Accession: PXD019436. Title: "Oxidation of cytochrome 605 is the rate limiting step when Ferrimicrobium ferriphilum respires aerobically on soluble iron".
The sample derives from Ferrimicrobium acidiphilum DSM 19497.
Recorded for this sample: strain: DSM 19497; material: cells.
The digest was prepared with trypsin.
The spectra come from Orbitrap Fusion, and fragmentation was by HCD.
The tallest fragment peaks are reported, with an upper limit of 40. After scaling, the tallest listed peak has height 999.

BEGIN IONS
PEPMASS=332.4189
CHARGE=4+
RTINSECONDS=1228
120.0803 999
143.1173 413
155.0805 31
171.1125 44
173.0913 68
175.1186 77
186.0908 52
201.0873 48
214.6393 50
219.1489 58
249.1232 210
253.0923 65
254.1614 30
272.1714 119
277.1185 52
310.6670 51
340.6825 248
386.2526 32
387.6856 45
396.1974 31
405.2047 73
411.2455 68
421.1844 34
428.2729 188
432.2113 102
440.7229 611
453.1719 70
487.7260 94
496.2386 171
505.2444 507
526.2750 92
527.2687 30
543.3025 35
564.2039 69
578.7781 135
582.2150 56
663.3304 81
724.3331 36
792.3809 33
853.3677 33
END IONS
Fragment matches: 120.08 Imm-F, 143.12 a2, 171.11 b2, 173.09 EA-CO internal, 175.12 y1, 201.09 EA internal, 214.64 y3^2+, 249.12 FE-CO internal, 253.09 HD internal, 254.16 y2-H2O, 272.17 y2, 277.12 FE internal, 340.68 y5^2+, 396.20 y6-H2O^2+, 405.20 y6^2+, 411.25 y3-NH3, 428.27 y3, 432.21 y7-NH3^2+, 440.72 y7^2+, 453.17 AEHD internal, 496.24 y8-H2O^2+, 505.24 y8^2+, 526.28 y4-NH3, 543.30 y4, 578.78 y9^2+, 663.33 y5-NH3, 792.38 y6-NH3
Suggested sequence: AVFEAEHDRPR
P(correct): 99%
Close rivals: none
Formula: C57H87N19O18
Monoisotopic mass: 1325.6476 Da
Matched intensity: 88%
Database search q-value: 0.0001
Measured neutral mass: 1325.646 Da
Order not fixed by the main ion series: A1-V2